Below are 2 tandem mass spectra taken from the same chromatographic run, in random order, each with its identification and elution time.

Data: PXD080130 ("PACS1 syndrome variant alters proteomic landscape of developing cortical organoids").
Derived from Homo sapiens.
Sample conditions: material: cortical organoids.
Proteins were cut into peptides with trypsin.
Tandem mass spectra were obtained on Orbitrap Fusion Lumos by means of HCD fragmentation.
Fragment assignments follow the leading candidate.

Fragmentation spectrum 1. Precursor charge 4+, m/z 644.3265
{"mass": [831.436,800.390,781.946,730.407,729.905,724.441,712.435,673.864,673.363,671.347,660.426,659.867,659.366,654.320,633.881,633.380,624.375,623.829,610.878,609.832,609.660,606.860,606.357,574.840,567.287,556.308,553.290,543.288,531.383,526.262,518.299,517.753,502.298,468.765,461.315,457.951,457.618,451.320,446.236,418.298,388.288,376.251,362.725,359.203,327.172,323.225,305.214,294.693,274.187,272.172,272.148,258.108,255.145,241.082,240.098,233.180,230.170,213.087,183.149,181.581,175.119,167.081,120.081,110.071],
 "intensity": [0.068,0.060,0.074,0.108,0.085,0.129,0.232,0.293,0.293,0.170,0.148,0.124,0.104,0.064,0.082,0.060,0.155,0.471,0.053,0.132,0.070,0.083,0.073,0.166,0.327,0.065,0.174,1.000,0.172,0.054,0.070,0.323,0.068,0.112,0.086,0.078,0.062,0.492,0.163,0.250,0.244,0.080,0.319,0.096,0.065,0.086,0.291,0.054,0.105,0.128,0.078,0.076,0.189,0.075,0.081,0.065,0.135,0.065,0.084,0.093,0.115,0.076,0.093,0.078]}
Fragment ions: y1 = 175.119, y2 = 272.172, y3 = 359.203, y4 = 446.236, y5 = 543.288, y5++ = 272.148, y6 = 671.347, y7 = 800.390, b1 = 461.315, b6++ = 517.753, b7++ = 567.287, b8++ = 623.829, b9++ = 673.363, b10++ = 729.905, y2-NH3 = 255.145, y5-NH3 = 526.262, y6-NH3 = 654.320, y6-H2O++ = 327.172, b4-H3PO4 = 724.441, b4-H3PO4++ = 362.725, b6-H3PO4++ = 468.765, b7-H3PO4++ = 518.299, b8-H3PO4++ = 574.840, b9-H3PO4++ = 624.375, b12-H3PO4++ = 781.946, PD internal = 213.087, EQ-H2O internal = 240.098, EQ internal = 258.108, tag ion = 305.214, b9++ iso1 = 673.864, b10++ iso1 = 730.407
Best candidate: (tmtpro)-RPPS(ph)PDVIVLSDNEQPSSPR
How sure: secure
tR = 91.5 min

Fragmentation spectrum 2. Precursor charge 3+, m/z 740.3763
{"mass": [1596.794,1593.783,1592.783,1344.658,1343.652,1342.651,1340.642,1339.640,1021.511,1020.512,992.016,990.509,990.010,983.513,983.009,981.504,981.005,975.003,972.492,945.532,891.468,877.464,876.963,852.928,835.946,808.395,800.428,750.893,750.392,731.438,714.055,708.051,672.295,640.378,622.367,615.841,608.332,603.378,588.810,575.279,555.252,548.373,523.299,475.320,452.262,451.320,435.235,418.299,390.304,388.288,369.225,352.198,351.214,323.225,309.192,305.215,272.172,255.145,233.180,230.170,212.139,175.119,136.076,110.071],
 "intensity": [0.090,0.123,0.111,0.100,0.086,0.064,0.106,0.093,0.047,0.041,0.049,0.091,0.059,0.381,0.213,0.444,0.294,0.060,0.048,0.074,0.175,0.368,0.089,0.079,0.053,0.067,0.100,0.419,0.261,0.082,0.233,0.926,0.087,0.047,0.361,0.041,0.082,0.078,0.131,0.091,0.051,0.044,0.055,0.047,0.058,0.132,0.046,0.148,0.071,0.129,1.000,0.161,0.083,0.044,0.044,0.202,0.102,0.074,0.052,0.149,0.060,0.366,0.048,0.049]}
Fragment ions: y1 = 175.119, y2 = 272.172, y3 = 369.225, b1 = 418.299, b2 = 475.320, b3 = 603.378, b4 = 731.438, b6 = 945.532, b8++ = 615.841, b11++ = 750.392, y2-NH3 = 255.145, y3-H2O = 351.214, y3-NH3 = 352.198, y4-H3PO4 = 452.262, y5-H3PO4 = 523.299, y6-H3PO4 = 622.367, y9-H3PO4 = 891.468, y10-H3PO4 = 1020.512, y11-H3PO4++ = 588.810, b14-H3PO4++ = 876.963, a1 = 390.304, tag ion = 305.215, b11++ iso1 = 750.893, y10-H3PO4 iso1 = 1021.511
Best candidate: (tmtpro)-IGQQVDREPGDVAT(ph)PPR
How sure: secure
tR = 66.8 min